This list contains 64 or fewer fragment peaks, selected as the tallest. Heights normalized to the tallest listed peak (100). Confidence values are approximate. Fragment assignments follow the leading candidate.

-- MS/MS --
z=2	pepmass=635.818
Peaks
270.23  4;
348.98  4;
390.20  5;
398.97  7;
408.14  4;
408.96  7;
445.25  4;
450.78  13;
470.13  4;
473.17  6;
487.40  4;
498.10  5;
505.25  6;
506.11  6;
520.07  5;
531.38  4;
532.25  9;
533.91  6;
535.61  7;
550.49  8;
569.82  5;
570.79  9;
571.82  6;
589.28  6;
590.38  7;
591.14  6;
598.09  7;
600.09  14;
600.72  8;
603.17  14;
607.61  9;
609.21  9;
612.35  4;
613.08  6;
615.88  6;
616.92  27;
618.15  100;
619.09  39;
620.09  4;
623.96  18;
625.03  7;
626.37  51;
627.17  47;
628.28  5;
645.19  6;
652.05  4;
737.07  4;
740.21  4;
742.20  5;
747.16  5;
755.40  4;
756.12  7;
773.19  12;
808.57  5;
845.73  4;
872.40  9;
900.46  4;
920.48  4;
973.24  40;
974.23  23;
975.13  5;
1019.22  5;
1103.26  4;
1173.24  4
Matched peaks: {"y5": 445.25, "y6 +S": 532.25, "y7 +I": 645.19, "y8 +Q": 773.19, "y9 +V": 872.40, "b3 +PGD": 270.23, "b4 +E": 398.97, "b5 +V": 498.10, "y8-H2O": 755.40, "b6-NH3": 609.21, "a5": 470.13}
Best match: PGDEVQISGPSGK
How sure: 99%
Molecular formula: C53H87N15O21; Monoisotopic mass: 1269.6201 Da; Backbone bonds with an ion: 6 of 12; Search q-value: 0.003; Residues the ladder does not order: P1-D3, G9-K13

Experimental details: The material is from Ceratopteris richardii. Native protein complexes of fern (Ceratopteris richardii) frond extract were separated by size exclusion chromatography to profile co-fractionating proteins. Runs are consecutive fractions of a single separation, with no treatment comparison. Sample details: run type: fraction series; material: frond extract; extract: native extract, size exclusion chromatography. Protease used: trypsin. The experiment used Orbitrap Fusion as its mass spectrometer. Fragment m/z values are accurate only to about 0.5.